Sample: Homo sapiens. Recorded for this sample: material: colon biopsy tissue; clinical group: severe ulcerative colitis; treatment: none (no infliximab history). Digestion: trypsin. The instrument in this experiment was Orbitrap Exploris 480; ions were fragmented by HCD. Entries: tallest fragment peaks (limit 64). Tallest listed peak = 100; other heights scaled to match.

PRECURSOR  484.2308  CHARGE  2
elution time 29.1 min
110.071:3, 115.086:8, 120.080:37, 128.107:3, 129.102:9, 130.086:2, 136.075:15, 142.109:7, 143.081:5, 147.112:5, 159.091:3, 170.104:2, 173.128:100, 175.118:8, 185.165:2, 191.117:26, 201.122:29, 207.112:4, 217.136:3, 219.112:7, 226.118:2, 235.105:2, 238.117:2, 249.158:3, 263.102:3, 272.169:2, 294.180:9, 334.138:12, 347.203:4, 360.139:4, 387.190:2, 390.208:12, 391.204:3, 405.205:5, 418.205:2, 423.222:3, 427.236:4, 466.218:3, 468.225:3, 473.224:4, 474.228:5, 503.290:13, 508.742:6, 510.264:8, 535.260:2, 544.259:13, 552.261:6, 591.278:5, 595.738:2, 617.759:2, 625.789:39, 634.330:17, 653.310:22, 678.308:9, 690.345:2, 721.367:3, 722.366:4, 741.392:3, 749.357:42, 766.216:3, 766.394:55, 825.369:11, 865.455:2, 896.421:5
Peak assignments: 120.080: imm F, 175.118: y1, 191.117: a2, 219.112: b2, 334.138: b3, 390.208: y3, 503.290: y4, 634.330: y5, 749.357: y6, 896.421: y7
Sequence: AFDMISQR 90%
Modifications: none | Molecular formula: C41H66N12O13S | Bond coverage: 6 of 7 | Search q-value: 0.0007 | From protein: PDZ domain-containing protein GIPC1 (GIPC1, O14908) | Protein's organism: Homo sapiens | Residues whose order the peaks leave open: S6-Q7
Likely interfering peptide: TVITEEFK/2 at m/z 483.76, with 147.112: y1, 201.122: b2, 294.180: y2, 423.222: y3, 552.261: y4, 653.310: y5, 766.394: y6